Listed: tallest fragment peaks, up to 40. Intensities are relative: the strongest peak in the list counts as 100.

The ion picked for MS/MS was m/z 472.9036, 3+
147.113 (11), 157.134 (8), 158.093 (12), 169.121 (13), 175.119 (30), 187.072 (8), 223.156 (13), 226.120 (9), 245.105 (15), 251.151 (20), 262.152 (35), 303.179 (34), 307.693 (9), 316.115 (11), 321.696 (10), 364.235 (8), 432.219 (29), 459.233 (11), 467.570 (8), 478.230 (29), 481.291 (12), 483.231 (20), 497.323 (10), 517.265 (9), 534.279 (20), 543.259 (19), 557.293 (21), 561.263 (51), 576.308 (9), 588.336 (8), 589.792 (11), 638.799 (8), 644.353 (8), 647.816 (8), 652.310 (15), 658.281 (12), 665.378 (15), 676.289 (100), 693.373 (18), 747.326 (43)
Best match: LKEGELADEEQR
Confidence: near certain
Theoretical neutral mass: 1415.6892 Da; Precursor mass error: -0.2 ppm; Matched intensity: 49%; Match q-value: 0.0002; Neutral mass: 1415.689 Da
Identified fragments:
676.289  y5
561.263  y4
747.326  y6
303.179  y2
175.119  y1
432.219  y3
557.293  b5
652.310  y11++
658.281  y5-H2O
158.093  y1-NH3
316.115  internal EGE
187.072  internal EG

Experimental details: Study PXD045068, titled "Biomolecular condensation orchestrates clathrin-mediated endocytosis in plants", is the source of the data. The sample is from Arabidopsis thaliana. Proteins were cut into peptides with trypsin. Measured on Q Exactive.